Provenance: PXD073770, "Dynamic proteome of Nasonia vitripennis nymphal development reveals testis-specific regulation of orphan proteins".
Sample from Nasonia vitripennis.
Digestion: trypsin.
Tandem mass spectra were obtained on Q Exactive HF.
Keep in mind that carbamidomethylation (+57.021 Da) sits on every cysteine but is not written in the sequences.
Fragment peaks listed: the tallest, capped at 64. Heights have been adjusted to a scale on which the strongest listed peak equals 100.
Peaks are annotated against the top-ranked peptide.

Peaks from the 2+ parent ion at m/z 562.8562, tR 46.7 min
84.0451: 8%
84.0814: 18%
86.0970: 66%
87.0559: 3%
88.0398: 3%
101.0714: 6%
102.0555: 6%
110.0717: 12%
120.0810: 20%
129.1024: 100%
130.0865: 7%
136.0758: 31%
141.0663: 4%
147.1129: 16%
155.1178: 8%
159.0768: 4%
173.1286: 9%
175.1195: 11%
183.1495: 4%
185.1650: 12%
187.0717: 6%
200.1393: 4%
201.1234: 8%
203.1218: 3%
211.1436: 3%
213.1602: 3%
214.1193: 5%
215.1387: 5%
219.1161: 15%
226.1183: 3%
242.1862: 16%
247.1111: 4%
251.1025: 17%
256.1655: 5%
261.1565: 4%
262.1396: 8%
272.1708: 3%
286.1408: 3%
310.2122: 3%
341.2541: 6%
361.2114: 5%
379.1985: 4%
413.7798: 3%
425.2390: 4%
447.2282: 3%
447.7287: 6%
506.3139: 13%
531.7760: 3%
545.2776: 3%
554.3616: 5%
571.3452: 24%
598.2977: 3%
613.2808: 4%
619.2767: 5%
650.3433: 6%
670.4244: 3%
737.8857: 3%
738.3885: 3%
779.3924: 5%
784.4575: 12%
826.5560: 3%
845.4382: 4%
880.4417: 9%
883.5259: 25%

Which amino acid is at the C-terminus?
The residue is lysine (K).

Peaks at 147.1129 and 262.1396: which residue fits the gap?
The observed gap, 115.0267, agrees with the residue mass of aspartate (D), 115.0269.

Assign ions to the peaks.
84.08 [immonium K-NH3], 86.10 [immonium L/I], 87.06 [immonium N], 88.04 [immonium D], 129.10 [y1-H2O], 130.09 [y1-NH3], 147.11 [y1], 242.19 [b2], 262.14 [y2], 310.21 [VPL internal], 341.25 [b3], 361.21 [y3], 425.24 [PLVD internal], 506.31 [y9++], 554.36 [b5], 571.35 [y5], 784.46 [y7], 883.53 [y8]

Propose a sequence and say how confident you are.
- LKVNVPLVDK 99%

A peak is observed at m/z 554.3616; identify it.
The signal at m/z 554.3616 is annotated b5: the first 5 residues (LKVNV), charge 1+.

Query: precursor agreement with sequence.
Using the theoretical m/z of 562.8555, one obtains an error of +1.2 ppm.